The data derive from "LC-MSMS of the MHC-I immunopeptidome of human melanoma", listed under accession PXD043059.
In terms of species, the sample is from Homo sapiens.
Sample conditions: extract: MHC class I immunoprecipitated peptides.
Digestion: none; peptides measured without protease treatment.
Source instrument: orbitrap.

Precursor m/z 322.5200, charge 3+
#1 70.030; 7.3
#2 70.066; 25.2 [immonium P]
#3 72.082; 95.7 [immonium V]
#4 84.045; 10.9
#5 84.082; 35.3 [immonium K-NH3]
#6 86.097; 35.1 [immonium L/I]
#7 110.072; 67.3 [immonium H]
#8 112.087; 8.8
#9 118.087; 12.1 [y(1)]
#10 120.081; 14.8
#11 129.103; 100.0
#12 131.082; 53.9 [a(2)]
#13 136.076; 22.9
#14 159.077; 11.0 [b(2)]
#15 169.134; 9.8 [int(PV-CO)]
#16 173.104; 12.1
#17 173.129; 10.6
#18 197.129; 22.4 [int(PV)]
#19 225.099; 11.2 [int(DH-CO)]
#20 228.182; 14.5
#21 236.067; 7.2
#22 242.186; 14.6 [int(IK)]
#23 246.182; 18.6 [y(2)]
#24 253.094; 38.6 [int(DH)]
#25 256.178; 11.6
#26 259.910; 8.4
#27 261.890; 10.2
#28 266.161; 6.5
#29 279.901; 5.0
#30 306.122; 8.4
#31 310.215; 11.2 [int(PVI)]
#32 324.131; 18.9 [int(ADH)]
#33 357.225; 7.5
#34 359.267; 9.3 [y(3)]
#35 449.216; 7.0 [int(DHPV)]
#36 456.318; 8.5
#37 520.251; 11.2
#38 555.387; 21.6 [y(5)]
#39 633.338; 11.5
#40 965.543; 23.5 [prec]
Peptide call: SADHPVIKV - 99%
Modified residues: none | Monoisotopic mass: 964.5342 Da | Precursor error: +4.1 ppm | Intensity explained: 65% | Cleavages seen: 5 of 8